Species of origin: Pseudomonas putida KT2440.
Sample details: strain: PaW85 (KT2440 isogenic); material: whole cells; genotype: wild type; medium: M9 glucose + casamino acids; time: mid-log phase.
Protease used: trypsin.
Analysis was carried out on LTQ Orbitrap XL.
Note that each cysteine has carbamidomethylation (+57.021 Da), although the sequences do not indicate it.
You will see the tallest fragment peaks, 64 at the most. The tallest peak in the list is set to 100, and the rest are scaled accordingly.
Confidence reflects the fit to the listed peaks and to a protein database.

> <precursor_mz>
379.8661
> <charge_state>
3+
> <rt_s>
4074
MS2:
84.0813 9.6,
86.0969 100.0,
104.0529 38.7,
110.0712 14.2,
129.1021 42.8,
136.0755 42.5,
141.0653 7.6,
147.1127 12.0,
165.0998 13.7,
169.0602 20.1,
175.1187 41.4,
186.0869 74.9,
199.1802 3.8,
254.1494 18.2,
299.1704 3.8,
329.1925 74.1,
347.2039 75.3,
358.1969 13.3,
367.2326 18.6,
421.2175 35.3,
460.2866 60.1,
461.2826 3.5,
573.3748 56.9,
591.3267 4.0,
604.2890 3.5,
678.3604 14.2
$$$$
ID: RTYIGSMPGR
Match probability: 99%
Other candidates: -
Formula: C48H80N16O14S; Mass error: +0.4 ppm; Intensity explained: 46%; Cleavages seen: 6 of 9; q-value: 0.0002; Measured neutral mass: 1136.576 Da; Stretches of unproven order: R1-Y3, P8-G9
Fragment matches:
ion	m/z
imm L/I	86.0969
imm M	104.0529
imm Y	136.0755
y3++	165.0998
y1	175.1187
y3	329.1925
b3	421.2175
b5	591.3267
y6	604.2890
b6	678.3604